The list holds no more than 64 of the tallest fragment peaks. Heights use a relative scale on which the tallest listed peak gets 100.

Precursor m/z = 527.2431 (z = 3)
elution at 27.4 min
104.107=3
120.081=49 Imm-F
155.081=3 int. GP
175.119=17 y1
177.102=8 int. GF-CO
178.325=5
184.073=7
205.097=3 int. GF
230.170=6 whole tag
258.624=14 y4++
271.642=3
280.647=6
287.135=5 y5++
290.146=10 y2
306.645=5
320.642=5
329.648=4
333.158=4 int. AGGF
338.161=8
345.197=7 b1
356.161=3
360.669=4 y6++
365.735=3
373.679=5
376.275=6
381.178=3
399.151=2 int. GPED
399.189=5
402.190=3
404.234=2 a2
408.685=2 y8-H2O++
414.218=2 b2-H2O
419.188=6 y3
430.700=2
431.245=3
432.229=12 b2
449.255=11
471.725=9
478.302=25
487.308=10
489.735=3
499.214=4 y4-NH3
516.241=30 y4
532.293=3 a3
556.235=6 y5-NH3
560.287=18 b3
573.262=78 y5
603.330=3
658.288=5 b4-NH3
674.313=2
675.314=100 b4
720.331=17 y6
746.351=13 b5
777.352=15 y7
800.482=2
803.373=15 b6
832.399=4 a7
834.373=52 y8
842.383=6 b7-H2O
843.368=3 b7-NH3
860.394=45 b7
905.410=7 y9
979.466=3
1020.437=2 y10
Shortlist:
* (tmt)-DSQDAGGFGPEDR (very strong)
Elemental formula: C62[13C]4H99N18[15N]O26 | Matched intensity: 80% | Species: Mus musculus | Precursor neutral mass: 1578.707 Da

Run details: organism=Mus musculus. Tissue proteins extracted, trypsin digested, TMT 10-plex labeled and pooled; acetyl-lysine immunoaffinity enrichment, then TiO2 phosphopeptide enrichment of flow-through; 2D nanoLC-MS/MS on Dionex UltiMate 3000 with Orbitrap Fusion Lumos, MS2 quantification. Sample conditions: strain: C57BL/6J; material: quadriceps muscle; extract: TiO2 phosphopeptide enrichment (acetyl-lysine flow-through); sex: female; mixed groups: young, aged, aged + Corylin, pooled reference. Proteins were digested with trypsin. The experiment used Orbitrap Fusion Lumos as its mass spectrometer.